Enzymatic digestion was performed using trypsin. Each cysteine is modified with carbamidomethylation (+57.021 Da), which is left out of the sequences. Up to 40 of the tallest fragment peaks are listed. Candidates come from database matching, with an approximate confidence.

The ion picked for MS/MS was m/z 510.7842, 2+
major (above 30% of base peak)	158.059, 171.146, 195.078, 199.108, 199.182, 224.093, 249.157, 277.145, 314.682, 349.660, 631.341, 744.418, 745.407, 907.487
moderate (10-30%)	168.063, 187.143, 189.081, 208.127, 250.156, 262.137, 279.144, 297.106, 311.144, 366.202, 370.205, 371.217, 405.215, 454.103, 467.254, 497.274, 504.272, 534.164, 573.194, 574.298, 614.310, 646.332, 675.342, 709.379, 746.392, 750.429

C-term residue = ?
It is lysine (K).

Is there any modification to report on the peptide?
No reportable modification.

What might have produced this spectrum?
IYLQQLDK
Probability: 0.99

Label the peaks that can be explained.
y2 at 262.137, y5 at 631.341, y6 at 744.418, y7 at 907.487, b2 at 277.145, b5 at 646.332, y5-NH3 at 614.310, a2 at 249.157, int(LQQ) at 370.205, int(YLQ) at 405.215, a2 M+1 at 250.156